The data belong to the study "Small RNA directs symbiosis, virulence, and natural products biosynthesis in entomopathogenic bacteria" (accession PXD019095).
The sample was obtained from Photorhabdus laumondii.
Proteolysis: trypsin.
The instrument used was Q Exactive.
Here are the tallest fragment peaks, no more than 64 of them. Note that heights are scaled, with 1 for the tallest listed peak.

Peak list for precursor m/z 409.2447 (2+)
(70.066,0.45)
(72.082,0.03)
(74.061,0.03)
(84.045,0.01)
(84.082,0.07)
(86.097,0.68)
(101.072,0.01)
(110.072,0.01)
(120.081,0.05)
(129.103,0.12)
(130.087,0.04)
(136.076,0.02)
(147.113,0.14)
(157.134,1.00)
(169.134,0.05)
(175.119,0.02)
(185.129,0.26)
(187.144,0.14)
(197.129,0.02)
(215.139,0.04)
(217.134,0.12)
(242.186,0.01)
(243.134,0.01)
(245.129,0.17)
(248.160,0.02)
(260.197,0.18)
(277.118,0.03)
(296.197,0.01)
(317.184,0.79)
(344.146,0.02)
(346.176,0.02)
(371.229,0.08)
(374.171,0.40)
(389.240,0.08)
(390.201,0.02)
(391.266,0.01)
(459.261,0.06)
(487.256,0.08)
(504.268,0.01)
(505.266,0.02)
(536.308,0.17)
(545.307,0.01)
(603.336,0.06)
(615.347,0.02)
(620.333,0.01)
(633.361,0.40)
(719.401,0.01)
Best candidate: ALPFEIK (secure, 99%)
Chemical formula: C40H64N8O10; Error: +0.4 ppm; Bonds covered: 5 of 6; From protein: Type II toxin-antitoxin system RelB/DinJ family antitoxin (GPY51_09405, A0A6L9JMS9)
Peak labels:
- 70.066: Imm-P
- 84.045: Imm-E-H2O
- 84.082: Imm-K-NH3
- 86.097: Imm-L/I
- 120.081: Imm-F
- 129.103: y1-H2O
- 130.087: y1-NH3
- 147.113: y1
- 157.134: a2
- 185.129: b2
- 215.139: int(EI-CO)
- 217.134: int(PF-CO)
- 242.186: y2-H2O
- 243.134: int(EI)
- 245.129: int(PF)
- 260.197: y2
- 277.118: int(FE)
- 317.184: y5++
- 371.229: y3-H2O
- 374.171: int(PFE)
- 389.240: y3
- 390.201: int(FEI)
- 487.256: int(LPFE)
- 536.308: y4
- 615.347: y5-H2O
- 633.361: y5